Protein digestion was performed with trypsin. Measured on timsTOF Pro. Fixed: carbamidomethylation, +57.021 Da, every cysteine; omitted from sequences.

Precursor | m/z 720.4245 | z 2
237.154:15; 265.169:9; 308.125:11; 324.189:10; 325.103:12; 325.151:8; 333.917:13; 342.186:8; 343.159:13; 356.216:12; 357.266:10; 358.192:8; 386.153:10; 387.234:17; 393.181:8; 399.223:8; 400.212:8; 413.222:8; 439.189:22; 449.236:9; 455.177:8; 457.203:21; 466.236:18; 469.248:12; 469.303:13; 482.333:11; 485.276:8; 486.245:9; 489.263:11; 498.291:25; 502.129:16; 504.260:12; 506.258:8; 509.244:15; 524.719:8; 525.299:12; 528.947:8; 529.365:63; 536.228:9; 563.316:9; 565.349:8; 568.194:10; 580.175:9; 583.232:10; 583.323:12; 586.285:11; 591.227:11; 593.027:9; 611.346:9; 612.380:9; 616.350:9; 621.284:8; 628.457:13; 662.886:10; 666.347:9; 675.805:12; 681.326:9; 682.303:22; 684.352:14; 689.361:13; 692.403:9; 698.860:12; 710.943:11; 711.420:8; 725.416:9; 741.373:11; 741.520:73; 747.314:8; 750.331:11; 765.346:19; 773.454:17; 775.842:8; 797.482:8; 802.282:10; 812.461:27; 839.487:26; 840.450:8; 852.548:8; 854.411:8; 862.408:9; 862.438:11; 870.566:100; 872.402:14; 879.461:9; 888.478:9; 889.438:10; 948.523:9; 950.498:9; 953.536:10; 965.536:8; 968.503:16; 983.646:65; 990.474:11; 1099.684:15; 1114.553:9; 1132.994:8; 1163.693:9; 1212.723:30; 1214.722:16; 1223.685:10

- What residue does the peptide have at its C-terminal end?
  It is lysine (K).

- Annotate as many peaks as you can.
  * 325.151 = b3-NH3+
* 343.159 = internal IND
* 356.216 = internal IEI
* 399.223 = internal EIVG
* 439.189 = b4-H2O+
* 457.203 = b4+
* 529.365 = y5+
* 681.326 = b6-H2O+
* 682.303 = b6-NH3+
* 711.420 = precursor-H2O++
* 741.520 = y7+
* 852.548 = y8-H2O+
* 870.566 = y8+
* 950.498 = b9-H2O+
* 968.503 = b9+
* 983.646 = y9+
* 1212.723 = y11+

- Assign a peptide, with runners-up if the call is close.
  #1 NINDIEIVGVILK (confidence 99%)

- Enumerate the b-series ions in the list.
  b4 and b9.

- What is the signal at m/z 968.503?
  The signal at m/z 968.503 is annotated b9+: the first 9 residues (NINDIEIVG), charge 1+.